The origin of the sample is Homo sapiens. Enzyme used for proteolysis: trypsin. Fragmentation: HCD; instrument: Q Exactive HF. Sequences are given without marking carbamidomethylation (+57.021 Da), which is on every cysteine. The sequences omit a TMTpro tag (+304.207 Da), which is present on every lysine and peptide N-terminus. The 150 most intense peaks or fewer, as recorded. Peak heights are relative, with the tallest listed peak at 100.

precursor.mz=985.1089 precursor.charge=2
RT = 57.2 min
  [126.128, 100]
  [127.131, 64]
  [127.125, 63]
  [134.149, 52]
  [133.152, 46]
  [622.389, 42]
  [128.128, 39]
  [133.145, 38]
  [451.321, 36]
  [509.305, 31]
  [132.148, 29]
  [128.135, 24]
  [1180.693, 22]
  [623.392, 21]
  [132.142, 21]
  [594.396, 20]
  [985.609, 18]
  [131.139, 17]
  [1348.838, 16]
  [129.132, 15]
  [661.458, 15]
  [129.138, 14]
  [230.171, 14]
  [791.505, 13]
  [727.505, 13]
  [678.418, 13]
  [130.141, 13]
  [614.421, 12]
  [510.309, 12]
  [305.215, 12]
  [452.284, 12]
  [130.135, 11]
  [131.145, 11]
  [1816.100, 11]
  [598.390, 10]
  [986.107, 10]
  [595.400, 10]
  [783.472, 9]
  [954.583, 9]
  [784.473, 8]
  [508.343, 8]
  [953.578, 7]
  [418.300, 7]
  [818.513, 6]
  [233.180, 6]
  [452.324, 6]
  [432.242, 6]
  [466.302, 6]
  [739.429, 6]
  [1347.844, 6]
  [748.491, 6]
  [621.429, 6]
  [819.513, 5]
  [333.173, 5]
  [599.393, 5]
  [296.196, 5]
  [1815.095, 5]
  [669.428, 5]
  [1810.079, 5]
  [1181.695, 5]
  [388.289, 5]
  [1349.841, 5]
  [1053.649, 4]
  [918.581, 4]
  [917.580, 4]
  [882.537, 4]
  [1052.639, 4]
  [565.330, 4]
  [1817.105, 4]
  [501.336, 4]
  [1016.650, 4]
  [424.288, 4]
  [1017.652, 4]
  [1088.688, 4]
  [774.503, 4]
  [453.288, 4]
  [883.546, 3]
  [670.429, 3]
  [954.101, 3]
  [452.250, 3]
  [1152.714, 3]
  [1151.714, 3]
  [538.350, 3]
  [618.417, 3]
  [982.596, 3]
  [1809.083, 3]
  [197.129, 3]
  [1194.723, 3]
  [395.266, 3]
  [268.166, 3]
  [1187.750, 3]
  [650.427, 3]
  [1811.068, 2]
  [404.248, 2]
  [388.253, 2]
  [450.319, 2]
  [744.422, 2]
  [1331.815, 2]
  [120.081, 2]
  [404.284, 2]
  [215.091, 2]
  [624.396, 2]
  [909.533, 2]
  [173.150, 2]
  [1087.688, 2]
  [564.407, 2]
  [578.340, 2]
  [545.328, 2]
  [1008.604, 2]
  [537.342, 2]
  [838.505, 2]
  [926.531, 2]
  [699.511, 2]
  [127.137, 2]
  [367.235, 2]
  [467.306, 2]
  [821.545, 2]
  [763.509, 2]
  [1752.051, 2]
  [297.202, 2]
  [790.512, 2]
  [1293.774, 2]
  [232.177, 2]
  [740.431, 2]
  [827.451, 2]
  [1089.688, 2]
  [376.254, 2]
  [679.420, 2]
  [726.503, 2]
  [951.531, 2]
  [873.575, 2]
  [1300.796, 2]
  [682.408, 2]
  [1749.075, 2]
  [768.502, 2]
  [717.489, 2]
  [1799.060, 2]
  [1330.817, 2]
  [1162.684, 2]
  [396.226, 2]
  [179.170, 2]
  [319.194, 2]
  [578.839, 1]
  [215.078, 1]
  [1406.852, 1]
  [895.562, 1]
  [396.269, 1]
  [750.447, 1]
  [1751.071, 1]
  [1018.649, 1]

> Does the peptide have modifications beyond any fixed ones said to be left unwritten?
No reportable modification.

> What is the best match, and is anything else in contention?
FGIPVVVAVNAFK
Confidence in the match: 99%

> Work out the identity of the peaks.
y1 451.321; y2 598.390; y3 669.428; y4 783.472; y5 882.537; y6 953.578; y7 1052.639; y8 1151.714; y10 1347.844; b1 452.284; b2 509.305; b3 622.389; b5 818.513; b6 917.580; b7 1016.650; b8 1087.688; b10 1300.796; y10-NH3 1330.817; a1 424.288; a3 594.396; a5 790.512; GIP internal 268.166; PVV internal 296.196; GIPV internal 367.235; PVVV internal 395.266; PVVVA internal 466.302; imm F 120.081; whole tag 305.215; tag reporter 126.128; tag reporter 127.125; tag reporter 127.131; tag reporter 127.137; tag reporter 128.128; tag reporter 128.135; tag reporter 129.132; tag reporter 129.138; tag reporter 130.135; tag reporter 130.141; tag reporter 131.139; tag reporter 131.145; tag reporter 132.142; tag reporter 132.148; tag reporter 133.145; tag reporter 133.152; tag reporter 134.149; PVV internal isotope 297.202; PVVV internal isotope 396.269; y1 isotope 452.324; b1 isotope 453.288; PVVVA internal isotope 467.306; b2 isotope 510.309; a3 isotope 595.400; y2 isotope 599.393; b3 isotope 623.392; b3 2nd isotope 624.396; y3 isotope 670.429; y4 isotope 784.473; b5 isotope 819.513; y5 isotope 883.546; b6 isotope 918.581; y6 isotope 954.583; b7 isotope 1017.652; b7 2nd isotope 1018.649; y7 isotope 1053.649; y8 isotope 1152.714; y10-NH3 isotope 1331.815

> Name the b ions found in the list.
b1, b2, b3, b5, b6, b7, b8 and b10.

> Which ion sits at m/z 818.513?
Identity of m/z 818.513: b5 - the first 5 residues (FGIPV), charge 1+.